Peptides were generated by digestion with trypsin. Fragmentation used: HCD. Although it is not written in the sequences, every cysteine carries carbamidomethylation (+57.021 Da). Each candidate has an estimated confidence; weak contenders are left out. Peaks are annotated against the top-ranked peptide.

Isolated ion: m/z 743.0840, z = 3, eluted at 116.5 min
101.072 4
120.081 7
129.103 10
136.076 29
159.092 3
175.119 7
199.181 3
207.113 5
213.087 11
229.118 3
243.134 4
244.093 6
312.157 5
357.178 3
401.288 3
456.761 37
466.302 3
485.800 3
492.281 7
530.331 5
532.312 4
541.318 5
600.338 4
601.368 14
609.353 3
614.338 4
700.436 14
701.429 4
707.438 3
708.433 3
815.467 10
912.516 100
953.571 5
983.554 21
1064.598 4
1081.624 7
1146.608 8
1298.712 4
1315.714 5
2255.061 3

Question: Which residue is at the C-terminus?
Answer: Arginine (R)

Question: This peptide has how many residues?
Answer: The peptide is 19 residues long.

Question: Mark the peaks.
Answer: 175.119 -> y1 +R, 401.288 -> y3 +LI, 530.331 -> y4 +E, 601.368 -> y5 +A, 700.436 -> y6 +V, 815.467 -> y7 +D, 912.516 -> y8 +P, 456.761 -> y8(2+), 983.554 -> y9 +A, 492.281 -> y9(2+), 1146.608 -> y10 +Y, 953.571 -> b8, 1081.624 -> b9 +Q, 541.318 -> b9(2+), 120.081 -> b2-18(2+), 466.302 -> b4-17, 708.433 -> b6-17, 1064.598 -> b9-17, 532.312 -> b9-18(2+), 614.338 -> b10-17(2+), 1298.712 -> b11-17, 101.072 -> a1, 213.087 -> int PD, 229.118 -> int LD, 243.134 -> int LE, 244.093 -> int DQ, 312.157 -> int PDV, 357.178 -> int LDQ, 136.076 -> immonium Y

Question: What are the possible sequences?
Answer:
#1 QKLLLELDQYAPDVAELIR - 99%

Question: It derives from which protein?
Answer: GPI-anchor transamidase component PIGU (PIGU, Q9H490), residues 110 to 128.

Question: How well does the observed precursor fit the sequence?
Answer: The theoretical m/z is 743.0826, which gives an error of +1.9 ppm.

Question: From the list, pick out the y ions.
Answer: y1, y3, y4, y5, y6, y7, y8, y9 and y10.

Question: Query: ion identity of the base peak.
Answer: At m/z 912.516 the ion is y8, which denotes the last 8 residues (PDVAELIR), charge 1+.